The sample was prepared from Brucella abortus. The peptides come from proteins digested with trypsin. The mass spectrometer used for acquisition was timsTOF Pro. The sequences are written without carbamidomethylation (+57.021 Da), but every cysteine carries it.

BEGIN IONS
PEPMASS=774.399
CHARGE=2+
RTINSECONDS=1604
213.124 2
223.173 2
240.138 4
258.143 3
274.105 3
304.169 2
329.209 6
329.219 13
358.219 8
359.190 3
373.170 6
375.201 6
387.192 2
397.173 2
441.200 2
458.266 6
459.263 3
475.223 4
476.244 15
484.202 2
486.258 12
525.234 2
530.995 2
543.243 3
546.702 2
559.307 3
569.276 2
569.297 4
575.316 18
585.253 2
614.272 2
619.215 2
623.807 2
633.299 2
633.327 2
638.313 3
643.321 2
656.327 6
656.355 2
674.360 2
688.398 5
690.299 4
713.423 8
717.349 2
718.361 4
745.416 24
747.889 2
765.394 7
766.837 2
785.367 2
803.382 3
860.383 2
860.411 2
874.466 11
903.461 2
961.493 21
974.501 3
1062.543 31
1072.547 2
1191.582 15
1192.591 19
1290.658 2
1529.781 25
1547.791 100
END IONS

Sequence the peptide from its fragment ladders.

Taking the precursor at m/z 774.399 with its charge of 2+, we get a neutral mass of 1546.783 Da.

y series, C-terminal end first, starting from the mass of water plus a proton (19.018):
y? 375.201: +356.183 = a gap, left open
y? 476.244: +101.043 = T
y? 575.316: +99.072 = V
y? 688.398: +113.082 = L/I
y? 745.416: +57.018 = G
y? 874.466: +129.050 = E
y? 961.493: +87.027 = S
y? 1062.543: +101.050 = T
y? 1191.582: +129.039 = E
y? 1290.658: +99.076 = V
Beyond the last y ion, up to the whole peptide (MH+): 257.13 = possibly A + W, or E + K, or R + T (order not shown)

b ions, from the N-terminus, starting at a proton (1.007):
b? 258.143: +257.136 = possibly A + W, or E + K, or R + T (order not shown)
b? 486.258: +228.115 = possibly D + L/I, or E + V (order not shown)
b? 803.382: +317.124 = possibly M + W (order not shown)
b? 860.411: +57.029 = G
b? 1072.547: +212.136 = possibly L/I + V (order not shown)

Sequence with mass gaps: [257.136 Da]VETSEGLVT[356.183 Da]. L stands for leucine or isoleucine, which have the same mass.

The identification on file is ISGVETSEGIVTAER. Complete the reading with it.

257.136: ISG, 257.138 by calculation
356.183: AER, 356.181 by calculation
Peptide mass: 1546.784 Da (calculated).

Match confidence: almost certain, 99%
Interpreted peaks:
- y3+, 375.201
- y4+, 476.244
- y5+, 575.316
- y6+, 688.398
- y7+, 745.416
- y8+, 874.466
- y9+, 961.493
- y10+, 1062.543
- y11+, 1191.582
- y12+, 1290.658
- b3+, 258.143
- b5+, 486.258
- b8+, 803.382
- b9+, 860.411
- b11+, 1072.547
- b3-H2O+, 240.138
- b6-H2O+, 569.297
- b7-H2O+, 656.327
- b8-H2O+, 785.367
- prec-H2O++, 765.394
- prec+, 1547.791
- int(SEG), 274.105
- int(SGVE), 373.170
- y11+ isotope, 1192.591